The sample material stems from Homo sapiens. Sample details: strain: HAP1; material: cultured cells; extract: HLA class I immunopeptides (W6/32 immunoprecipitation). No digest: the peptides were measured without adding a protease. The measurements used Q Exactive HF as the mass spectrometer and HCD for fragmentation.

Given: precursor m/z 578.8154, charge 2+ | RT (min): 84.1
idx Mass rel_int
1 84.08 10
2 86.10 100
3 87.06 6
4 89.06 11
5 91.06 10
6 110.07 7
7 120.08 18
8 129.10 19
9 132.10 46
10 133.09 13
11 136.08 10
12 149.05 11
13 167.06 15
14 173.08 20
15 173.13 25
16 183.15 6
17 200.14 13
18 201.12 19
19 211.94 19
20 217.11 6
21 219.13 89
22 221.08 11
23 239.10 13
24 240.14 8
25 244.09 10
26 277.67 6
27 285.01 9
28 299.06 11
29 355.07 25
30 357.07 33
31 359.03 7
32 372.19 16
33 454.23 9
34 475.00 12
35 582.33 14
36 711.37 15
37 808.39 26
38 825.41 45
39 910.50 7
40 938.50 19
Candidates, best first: {"KENPIENISL": "99%"}
Chemical formula: C50H85N13O18
Theoretical neutral mass: 1155.6136 Da
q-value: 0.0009
Protein's organism: Homo sapiens
Observed mass: 1155.616 Da
Peak assignments: 84.08: imm(K-NH3), 86.10: imm(L/I), 87.06: imm(N), 132.10: y(1), 201.12: y(2)-H2O, 219.13: y(2), 240.14: b(2)-H2O, 244.09: int. EN, 372.19: b(3), 454.23: int. ENPI, 582.33: b(5), 711.37: b(6), 808.39: b(7)-NH3, 825.41: b(7), 910.50: a(8), 938.50: b(8)